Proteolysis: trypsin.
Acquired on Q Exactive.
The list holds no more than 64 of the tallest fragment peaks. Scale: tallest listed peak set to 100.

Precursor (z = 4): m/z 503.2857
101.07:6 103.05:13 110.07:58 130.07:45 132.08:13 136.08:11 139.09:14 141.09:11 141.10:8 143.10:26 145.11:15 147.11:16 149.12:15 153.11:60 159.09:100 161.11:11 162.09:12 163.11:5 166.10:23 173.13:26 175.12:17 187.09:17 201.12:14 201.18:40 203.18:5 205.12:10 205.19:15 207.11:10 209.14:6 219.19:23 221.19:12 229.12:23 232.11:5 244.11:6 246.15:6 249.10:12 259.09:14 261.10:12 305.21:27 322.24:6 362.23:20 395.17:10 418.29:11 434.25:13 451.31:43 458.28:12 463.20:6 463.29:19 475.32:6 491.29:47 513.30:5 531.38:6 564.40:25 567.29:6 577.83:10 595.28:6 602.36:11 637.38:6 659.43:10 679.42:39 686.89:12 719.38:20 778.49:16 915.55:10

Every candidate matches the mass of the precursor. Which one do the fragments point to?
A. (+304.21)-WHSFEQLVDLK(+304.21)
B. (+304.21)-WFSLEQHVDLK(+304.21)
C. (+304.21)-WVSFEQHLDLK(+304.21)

Select B ((+304.21)-WFSLEQHVDLK(+304.21)). Count of matched b and y ions: 5 for A, 8 for B and 4 for C.

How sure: confident
Fragment matches: 451.31 is y1, 564.40 is y2, 679.42 is y3, 778.49 is y4, 915.55 is y5, 458.28 is y5++, 686.89 is y9++, 491.29 is b1, 513.30 is y6-H2O++, 577.83 is y7-H2O++, 463.29 is a1, 101.07 is imm. Q, 110.07 is imm. H, 159.09 is imm. W